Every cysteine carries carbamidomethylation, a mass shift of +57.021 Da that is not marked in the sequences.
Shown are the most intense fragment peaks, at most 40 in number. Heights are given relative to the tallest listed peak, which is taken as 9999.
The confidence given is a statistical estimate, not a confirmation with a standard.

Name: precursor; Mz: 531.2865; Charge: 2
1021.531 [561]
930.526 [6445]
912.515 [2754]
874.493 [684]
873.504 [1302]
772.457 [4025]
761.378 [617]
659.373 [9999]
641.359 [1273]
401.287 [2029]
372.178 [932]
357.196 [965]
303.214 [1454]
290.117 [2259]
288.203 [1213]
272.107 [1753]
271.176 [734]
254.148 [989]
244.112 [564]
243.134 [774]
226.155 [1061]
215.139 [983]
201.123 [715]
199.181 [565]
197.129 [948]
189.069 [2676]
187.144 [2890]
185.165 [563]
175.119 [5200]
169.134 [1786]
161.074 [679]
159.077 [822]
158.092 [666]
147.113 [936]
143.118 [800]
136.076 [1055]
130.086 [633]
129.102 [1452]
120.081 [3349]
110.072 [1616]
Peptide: MGTIEELIR
ID confidence: near certain
Mods: none; Chemical formula: C45H80N12O15S; Calculated mass: 1060.5587 Da; Error: -0.2 ppm; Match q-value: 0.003; Neutral mass: 1060.558 Da
Fragment ions:
- 158.092: y1-NH3
- 159.077: int GT
- 161.074: a2
- 175.119: y1
- 187.144: int TI-CO
- 189.069: b2
- 197.129: int TI-H2O
- 215.139: int TI
- 243.134: int IE
- 271.176: y2-NH3
- 272.107: b3-H2O
- 288.203: y2
- 290.117: b3
- 372.178: int IEE
- 401.287: y3
- 641.359: y5-H2O
- 659.373: y5
- 772.457: y6
- 873.504: y7
- 912.515: y8-H2O
- 930.526: y8

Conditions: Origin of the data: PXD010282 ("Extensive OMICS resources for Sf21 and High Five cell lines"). Species in the dataset: Spodoptera frugiperda and Trichoplusia ni. Sample conditions: strain: Sf21; material: cells; extract: tryptic peptides, high pH reversed-phase prefractionated; method: MaxQuant Andromeda peak list, HCD FTMS. The enzyme used for digestion was trypsin. Processing: isotope clusters collapsed and converted to charge 1; other peaks left as measured.